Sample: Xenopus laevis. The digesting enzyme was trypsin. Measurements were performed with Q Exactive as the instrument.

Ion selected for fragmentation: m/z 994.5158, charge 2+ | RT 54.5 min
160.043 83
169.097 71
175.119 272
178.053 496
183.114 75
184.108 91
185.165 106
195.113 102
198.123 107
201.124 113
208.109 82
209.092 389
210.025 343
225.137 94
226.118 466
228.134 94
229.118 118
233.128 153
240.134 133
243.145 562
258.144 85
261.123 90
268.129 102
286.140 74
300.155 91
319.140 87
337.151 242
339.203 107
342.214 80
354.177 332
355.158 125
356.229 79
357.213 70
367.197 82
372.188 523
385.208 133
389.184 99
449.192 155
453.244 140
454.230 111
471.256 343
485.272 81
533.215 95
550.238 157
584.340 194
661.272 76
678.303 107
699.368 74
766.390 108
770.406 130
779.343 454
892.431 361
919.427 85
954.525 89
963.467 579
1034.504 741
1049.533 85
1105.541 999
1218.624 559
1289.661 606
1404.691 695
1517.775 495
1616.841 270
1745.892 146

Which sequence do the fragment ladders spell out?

The precursor sits at m/z 994.5158 with charge 2+, so the neutral mass is 1987.017 Da.

With water plus a proton (19.018) as the starting point, the y ladder from the C-terminus reads:
y1 175.119: +156.101 = R
y? 449.192: +274.073 = maybe C(+57.02) + N; order not shown
y? 550.238: +101.046 = T
y? 678.303: +128.065 = Q
y? 779.343: +101.040 = T
y? 892.431: +113.088 = L/I
y? 963.467: +71.036 = A
y? 1034.504: +71.037 = A
y? 1105.541: +71.037 = A
y? 1218.624: +113.083 = L/I
y? 1289.661: +71.037 = A
y? 1404.691: +115.030 = D
y? 1517.775: +113.084 = L/I
y? 1616.841: +99.066 = V
y? 1745.892: +129.051 = E
What remains between the final y ion and the whole peptide (MH+)? 242.13 = maybe E + L/I, or K + N; order not shown

Stepping through the b ions from the N-terminus, beginning from a proton (1.007):
b2 243.145: +242.138 = maybe E + L/I, or K + N; order not shown
b3 372.188: +129.043 = E
b4 471.256: +99.068 = V
b5 584.340: +113.084 = L/I
b6 699.368: +115.028 = D
b7 770.406: +71.038 = A
b9 954.525: +184.119 = maybe A + L/I; order not shown

That gives <242.138>EVLDALAAALTQT<274.073>R; these steps do not settle the rest. Any L could be I.

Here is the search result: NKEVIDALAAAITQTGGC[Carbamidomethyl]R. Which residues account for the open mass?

Gap 242.138 -> NK (242.138)
Gap 274.073 -> GGC[Carbamidomethyl] (274.074)
Total: 1987.016 Da calculated, 1987.017 Da from the precursor.

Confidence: 99%
Assigned peaks:
175.119 → y1
449.192 → y4
550.238 → y5
678.303 → y6
779.343 → y7
892.431 → y8
963.467 → y9
1034.504 → y10
1105.541 → y11
1218.624 → y12
1289.661 → y13
1404.691 → y14
1517.775 → y15
1616.841 → y16
1745.892 → y17
243.145 → b2
372.188 → b3
471.256 → b4
584.340 → b5
699.368 → b6
770.406 → b7
954.525 → b9
533.215 → y5-17
661.272 → y6-17
225.137 → b2-18
226.118 → b2-17
354.177 → b3-18
355.158 → b3-17
453.244 → b4-18
454.230 → b4-17
201.124 → int EV-28
229.118 → int EV
240.134 → int KE-18
258.144 → int KE
300.155 → int IDA
339.203 → int KEV-18
357.213 → int KEV